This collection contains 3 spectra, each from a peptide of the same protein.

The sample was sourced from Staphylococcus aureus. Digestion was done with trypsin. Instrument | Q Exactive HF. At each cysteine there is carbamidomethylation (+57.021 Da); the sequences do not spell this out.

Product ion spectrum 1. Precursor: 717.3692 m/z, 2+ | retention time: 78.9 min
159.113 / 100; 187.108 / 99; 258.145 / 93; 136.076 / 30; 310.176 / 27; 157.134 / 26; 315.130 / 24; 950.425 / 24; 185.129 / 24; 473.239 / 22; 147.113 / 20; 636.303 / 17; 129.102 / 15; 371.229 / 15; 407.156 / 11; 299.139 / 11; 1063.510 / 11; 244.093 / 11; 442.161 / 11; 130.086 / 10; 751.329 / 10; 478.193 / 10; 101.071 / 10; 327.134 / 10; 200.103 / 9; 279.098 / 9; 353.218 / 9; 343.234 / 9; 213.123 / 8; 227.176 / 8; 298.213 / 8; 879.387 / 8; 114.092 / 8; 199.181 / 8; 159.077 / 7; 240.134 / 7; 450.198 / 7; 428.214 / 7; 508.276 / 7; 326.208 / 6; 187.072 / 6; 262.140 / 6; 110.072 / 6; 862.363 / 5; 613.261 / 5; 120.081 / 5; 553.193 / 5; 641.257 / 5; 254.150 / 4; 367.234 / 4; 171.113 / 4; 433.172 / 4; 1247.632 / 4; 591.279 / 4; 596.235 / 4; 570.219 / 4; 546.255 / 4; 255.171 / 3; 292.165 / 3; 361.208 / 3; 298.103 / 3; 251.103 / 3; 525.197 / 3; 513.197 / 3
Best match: SVALLAQDYYYK - very high
Assignments: 101.07 -> immonium Q; 129.10 -> y1-H2O; 130.09 -> y1-NH3; 136.08 -> immonium Y; 147.11 -> y1; 157.13 -> int(AL-CO); 159.11 -> a2; 171.11 -> int(VA); 185.13 -> int(AL); 187.11 -> b2; 199.18 -> int(LL-CO); 200.10 -> int(AQ); 227.18 -> int(LL); 240.13 -> b3-H2O; 244.09 -> int(QD); 251.10 -> int(DY-CO); 258.15 -> b3; 279.10 -> int(DY); 292.17 -> y2-H2O; 298.21 -> int(ALL); 299.14 -> int(YY-CO); 310.18 -> y2; 315.13 -> int(AQD); 327.13 -> int(YY); 343.23 -> a4; 353.22 -> b4-H2O; 371.23 -> b4; 407.16 -> int(QDY); 428.21 -> int(LAQD); 442.16 -> int(DYY); 473.24 -> y3; 478.19 -> int(AQDY); 570.22 -> int(QDYY); 636.30 -> y4; 751.33 -> y5; 862.36 -> y6-NH3; 879.39 -> y6; 950.43 -> y7; 1063.51 -> y8; 1247.63 -> y10

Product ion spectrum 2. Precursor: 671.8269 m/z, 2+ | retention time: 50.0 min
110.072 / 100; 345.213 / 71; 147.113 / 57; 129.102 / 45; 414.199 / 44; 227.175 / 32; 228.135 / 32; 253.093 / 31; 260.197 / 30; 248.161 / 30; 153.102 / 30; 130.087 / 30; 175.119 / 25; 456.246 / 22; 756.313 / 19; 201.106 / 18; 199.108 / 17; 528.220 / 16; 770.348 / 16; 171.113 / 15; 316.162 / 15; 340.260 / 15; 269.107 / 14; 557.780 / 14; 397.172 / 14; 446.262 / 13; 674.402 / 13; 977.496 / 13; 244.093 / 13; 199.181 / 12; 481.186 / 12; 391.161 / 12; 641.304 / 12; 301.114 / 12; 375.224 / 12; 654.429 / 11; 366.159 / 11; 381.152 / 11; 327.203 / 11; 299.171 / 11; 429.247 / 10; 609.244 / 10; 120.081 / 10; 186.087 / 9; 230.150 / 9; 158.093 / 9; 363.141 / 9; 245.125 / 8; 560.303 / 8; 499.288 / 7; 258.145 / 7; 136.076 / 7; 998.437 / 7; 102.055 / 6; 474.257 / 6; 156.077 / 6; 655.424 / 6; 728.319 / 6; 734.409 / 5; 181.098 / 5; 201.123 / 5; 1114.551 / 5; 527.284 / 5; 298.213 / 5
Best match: PMHDQFIEPTK - very high
Assignments: 102.06 -> immonium E; 110.07 -> immonium H; 120.08 -> immonium F; 129.10 -> y1-H2O; 130.09 -> y1-NH3; 147.11 -> y1; 171.11 -> int(PT-CO); 181.10 -> int(PT-H2O); 199.11 -> int(PT); 201.11 -> a2; 230.15 -> y2-H2O; 244.09 -> int(DQ); 248.16 -> y2; 253.09 -> int(HD); 269.11 -> int(MH); 327.20 -> y3-H2O; 345.21 -> y3; 366.16 -> b3; 381.15 -> int(HDQ); 391.16 -> int(DQF); 456.25 -> y4-H2O; 474.26 -> y4; 481.19 -> b4; 528.22 -> int(HDQF); 557.78 -> y9^2; 609.24 -> b5; 728.32 -> a6; 734.41 -> y6; 756.31 -> b6; 977.50 -> y8; 998.44 -> b8; 1114.55 -> y9

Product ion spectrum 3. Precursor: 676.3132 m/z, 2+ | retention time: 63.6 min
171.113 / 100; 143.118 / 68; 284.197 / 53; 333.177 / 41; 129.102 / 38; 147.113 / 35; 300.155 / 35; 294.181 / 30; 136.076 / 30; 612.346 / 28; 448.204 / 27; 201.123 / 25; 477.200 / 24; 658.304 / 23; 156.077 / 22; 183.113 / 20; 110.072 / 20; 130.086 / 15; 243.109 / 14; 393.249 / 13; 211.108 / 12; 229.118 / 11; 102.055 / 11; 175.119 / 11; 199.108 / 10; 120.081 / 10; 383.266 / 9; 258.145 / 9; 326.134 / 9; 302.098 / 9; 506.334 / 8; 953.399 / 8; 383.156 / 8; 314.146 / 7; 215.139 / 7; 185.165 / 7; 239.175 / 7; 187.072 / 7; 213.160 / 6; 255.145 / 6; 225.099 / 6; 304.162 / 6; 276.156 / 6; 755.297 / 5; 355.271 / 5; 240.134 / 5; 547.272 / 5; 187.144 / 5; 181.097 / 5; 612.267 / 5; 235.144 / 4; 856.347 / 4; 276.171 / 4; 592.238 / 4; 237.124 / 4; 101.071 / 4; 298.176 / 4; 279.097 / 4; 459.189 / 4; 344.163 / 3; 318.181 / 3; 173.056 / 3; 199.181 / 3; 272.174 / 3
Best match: AVEVPTYDYASH - very high
Assignments: 102.06 -> immonium E; 110.07 -> immonium H; 136.08 -> immonium Y; 143.12 -> a2; 156.08 -> y1; 171.11 -> b2; 225.10 -> y2-H2O; 243.11 -> y2; 298.18 -> int(VPT); 300.16 -> b3; 314.15 -> y3; 477.20 -> int(PTYD); 592.24 -> y5; 755.30 -> y6; 856.35 -> y7; 953.40 -> y8

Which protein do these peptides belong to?
Uridine kinase (udk, P67410).

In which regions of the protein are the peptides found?
SVALLAQDYYYK (32-43), AVEVPTYDYASH (81-92), PMHDQFIEPTK (166-176).

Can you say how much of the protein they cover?
35 of 207 residues, which is 17%.